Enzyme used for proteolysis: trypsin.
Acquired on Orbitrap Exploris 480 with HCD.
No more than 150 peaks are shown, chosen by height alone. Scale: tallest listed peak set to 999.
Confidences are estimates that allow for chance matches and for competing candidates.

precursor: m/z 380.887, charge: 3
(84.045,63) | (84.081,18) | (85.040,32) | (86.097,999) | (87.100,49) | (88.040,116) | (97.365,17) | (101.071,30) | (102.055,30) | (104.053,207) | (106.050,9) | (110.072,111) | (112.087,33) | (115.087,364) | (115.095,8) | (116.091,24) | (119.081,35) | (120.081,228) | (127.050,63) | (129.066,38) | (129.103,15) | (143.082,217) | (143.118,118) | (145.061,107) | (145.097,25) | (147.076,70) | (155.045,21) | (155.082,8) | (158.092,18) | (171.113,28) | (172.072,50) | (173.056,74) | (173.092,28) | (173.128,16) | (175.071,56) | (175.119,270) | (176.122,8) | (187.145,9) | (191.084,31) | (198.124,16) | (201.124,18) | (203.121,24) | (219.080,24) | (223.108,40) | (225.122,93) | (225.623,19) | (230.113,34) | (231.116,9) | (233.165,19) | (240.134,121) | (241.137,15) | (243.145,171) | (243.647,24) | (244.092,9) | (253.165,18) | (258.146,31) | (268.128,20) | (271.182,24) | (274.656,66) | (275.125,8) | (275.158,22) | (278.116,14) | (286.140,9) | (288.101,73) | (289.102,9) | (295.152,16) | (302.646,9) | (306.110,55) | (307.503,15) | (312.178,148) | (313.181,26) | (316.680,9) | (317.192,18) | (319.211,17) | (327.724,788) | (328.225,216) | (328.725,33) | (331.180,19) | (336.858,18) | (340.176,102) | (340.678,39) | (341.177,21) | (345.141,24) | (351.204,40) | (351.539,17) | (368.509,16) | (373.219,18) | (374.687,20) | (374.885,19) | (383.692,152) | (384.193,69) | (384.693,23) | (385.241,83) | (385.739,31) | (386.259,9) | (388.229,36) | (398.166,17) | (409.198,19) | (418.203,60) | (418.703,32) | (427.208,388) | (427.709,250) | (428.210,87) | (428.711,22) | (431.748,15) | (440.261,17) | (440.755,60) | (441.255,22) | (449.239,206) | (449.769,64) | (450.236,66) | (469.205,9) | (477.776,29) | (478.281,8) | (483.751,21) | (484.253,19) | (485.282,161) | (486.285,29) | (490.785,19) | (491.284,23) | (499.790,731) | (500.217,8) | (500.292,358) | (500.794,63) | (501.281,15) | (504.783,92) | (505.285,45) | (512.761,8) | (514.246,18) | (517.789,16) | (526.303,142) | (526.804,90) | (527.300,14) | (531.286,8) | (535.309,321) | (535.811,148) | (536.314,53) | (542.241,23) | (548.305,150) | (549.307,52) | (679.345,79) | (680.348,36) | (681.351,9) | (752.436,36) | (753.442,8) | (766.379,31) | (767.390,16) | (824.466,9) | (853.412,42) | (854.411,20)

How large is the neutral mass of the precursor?
It comes to 1139.639 Da, via (m/z − 1.00728) × 3.

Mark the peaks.
y(1) at 175.12; y(4) 2+ at 271.18; y(5) 2+ at 327.72; y(6) 2+ at 385.24; y(8) 2+ at 499.79; y(9) 2+ at 535.31; b(2) at 143.08; y(1)-NH3 at 158.09; y(5)-NH3 2+ at 319.21; y(6)-NH3 at 752.44; y(7)-H2O 2+ at 440.26; y(7)-NH3 2+ at 440.76; y(8)-H2O 2+ at 490.79; y(9)-H2O 2+ at 526.30; b(5)-H2O at 469.21; a(2) at 115.09; precursor-H2O 3+ at 374.89; AT-CO internal at 145.10; AT-H2O internal at 155.08; AT internal at 173.09; TQ internal at 230.11; QD internal at 244.09; TQD internal at 345.14; imm(Q-NH3) at 84.05; imm(L/I) at 86.10; imm(D) at 88.04; imm(Q) at 101.07; imm(R-NH3) at 112.09; imm(L/I) isotope at 87.10; a(2) isotope at 116.09; y(1) isotope at 176.12; TQ internal isotope at 231.12; y(5) 2+ isotope at 328.23; y(5) 2+ 2nd isotope at 328.73; y(7)-NH3 2+ isotope at 441.26; y(8)-H2O 2+ isotope at 491.28; y(8) 2+ isotope at 500.29; y(8) 2+ 2nd isotope at 500.79; y(9)-H2O 2+ isotope at 526.80; y(9) 2+ isotope at 535.81; y(9) 2+ 2nd isotope at 536.31; y(6)-NH3 isotope at 753.44

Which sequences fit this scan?
AATQDIRPLR
Estimated confidence: 99%
Probable second peptide in the scan: DGISSMVHHR, charge 3, m/z 380.19; its peaks: b(2) at 173.06; b(3) at 286.14; y(2) at 312.18; y(3) at 449.24; y(4) at 548.31; y(5) at 679.35; y(6) at 766.38; y(7) at 853.41